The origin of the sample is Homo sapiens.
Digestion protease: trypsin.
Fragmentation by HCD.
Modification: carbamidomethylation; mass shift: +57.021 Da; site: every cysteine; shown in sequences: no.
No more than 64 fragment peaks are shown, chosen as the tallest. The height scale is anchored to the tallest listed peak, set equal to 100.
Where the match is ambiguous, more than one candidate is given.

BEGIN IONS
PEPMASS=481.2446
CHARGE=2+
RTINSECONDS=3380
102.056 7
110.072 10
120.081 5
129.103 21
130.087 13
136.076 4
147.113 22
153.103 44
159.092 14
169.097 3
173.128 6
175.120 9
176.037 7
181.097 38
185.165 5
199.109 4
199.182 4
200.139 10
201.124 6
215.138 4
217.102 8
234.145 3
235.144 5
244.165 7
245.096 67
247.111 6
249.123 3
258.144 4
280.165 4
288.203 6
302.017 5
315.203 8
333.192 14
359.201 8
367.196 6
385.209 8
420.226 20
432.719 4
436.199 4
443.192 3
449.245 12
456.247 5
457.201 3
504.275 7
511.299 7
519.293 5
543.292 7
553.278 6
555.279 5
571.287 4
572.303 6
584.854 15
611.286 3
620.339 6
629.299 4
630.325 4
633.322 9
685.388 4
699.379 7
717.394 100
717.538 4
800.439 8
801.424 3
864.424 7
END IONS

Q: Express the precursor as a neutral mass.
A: That works out to 960.475 Da: (m/z − 1.00728) × 2.

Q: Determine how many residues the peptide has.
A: It has 8 residues.

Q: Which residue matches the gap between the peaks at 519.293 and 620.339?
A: The residue matching the gap of 101.046 is threonine (T), residue mass 101.048.

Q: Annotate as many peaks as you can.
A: y1-H2O (129.103), y1-NH3 (130.087), y1 (147.113), imm(W) (159.092), internal-TV-CO (173.128), b2-CH4SO (181.097), internal-PT (199.109), internal-TV (201.124), a2 (217.102), b2 (245.096), y2 (333.192), y6^2+ (359.201), internal-PTVS (385.209), y3 (420.226), y7^2+ (432.719), b4 (443.192), p-CH4SO^2+ (449.245), y4 (519.293), internal-PTVSW (571.287), b6-H2O (611.286), y5 (620.339), b6 (629.299), y6-H2O (699.379), y6 (717.394), y7 (864.424)

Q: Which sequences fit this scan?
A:
  PM[+15.9949]PTVSWK	almost certain

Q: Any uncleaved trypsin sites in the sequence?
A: None present.

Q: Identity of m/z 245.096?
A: The ion at m/z 245.096 is b2, corresponding to the first 2 residues (PM), charge 1+.